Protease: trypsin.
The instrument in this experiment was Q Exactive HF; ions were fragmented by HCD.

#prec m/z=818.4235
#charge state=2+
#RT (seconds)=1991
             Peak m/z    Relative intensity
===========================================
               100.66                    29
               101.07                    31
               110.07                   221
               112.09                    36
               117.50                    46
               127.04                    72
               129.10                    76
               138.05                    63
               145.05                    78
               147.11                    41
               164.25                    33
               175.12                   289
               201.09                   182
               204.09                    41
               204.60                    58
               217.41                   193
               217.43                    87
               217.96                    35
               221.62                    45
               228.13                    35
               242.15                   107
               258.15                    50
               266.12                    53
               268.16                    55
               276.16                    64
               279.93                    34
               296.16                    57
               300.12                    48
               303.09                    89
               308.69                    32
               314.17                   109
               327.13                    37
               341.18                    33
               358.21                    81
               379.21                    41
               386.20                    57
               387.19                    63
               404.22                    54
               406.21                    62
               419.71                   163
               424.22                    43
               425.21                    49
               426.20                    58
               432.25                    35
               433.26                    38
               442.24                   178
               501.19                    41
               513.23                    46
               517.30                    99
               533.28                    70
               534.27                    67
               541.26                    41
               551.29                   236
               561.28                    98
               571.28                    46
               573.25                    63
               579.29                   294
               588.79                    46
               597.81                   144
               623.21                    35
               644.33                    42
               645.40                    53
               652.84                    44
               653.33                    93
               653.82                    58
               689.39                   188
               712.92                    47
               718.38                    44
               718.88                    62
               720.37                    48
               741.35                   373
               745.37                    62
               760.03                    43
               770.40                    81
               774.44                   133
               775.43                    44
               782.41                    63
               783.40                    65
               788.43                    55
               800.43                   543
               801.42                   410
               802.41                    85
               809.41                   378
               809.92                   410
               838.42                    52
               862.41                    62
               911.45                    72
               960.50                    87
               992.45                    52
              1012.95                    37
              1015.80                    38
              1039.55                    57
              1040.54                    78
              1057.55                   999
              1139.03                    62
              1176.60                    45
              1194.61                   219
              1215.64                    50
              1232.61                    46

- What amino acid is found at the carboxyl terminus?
  Lysine, symbol K.

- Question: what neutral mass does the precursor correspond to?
  M = (m/z − 1.00728) × 2 = 1634.832 Da.

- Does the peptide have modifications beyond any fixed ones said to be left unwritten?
  No reportable modification.

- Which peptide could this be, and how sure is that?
  EAIQHPADEKLQEK [0.99]

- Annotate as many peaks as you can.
  y1	147.11
y2	276.16
y3	404.22
y4	517.30
y5	645.40
y6	774.44
y8	960.50
y9	1057.55
y10	1194.61
y10++	597.81
y12++	718.38
b2	201.09
b3	314.17
b4	442.24
b5	579.29
b8	862.41
b11	1232.61
b13++	745.37
y1-H2O	129.10
y2-H2O	258.15
y3-H2O	386.20
y3-NH3	387.19
y9-H2O	1039.55
y9-NH3	1040.54
y10-H2O	1176.60
y10-H2O++	588.79
y11-H2O++	652.84
y11-NH3++	653.33
b3-H2O	296.16
b4-H2O	424.22
b5-H2O	561.28
a5	551.29
p-H2O++	809.41
p-NH3++	809.92
int. IQ	242.15
int. QH	266.12
int. IQH	379.21
int. PADEK	541.26
immonium Q	101.07
immonium H	110.07
y12++ M+1	718.88